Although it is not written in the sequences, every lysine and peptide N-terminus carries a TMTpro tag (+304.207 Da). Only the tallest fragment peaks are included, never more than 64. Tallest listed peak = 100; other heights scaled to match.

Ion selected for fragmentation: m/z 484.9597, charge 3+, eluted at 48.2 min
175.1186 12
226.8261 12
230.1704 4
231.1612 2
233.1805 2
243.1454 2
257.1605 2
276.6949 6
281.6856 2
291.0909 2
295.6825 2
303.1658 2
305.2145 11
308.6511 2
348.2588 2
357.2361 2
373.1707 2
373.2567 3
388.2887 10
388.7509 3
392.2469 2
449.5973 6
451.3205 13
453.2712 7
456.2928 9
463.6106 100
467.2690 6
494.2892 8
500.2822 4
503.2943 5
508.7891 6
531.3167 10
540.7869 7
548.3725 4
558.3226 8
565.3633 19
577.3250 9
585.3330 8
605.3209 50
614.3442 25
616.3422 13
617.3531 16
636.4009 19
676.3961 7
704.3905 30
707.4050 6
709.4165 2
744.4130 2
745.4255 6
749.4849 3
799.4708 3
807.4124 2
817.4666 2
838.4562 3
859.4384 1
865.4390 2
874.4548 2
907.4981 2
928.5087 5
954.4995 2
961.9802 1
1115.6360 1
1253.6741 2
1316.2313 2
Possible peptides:
1. DGQVLANK, 98%
PTMs: only the fixed ones
Error: -1.4 ppm
Cleavages seen: 5 of 7
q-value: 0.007
Neutral mass: 1451.857 Da
Fragment ions:
451.3205  y1
565.3633  y2
636.4009  y3
749.4849  y4
605.3209  b3
704.3905  b4
799.4708  b5-18
392.2469  a1
577.3250  a3
676.3961  a4
305.2145  cleaved tag

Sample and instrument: Proteins were proteolysed with trypsin. Recorded on Orbitrap Fusion Lumos.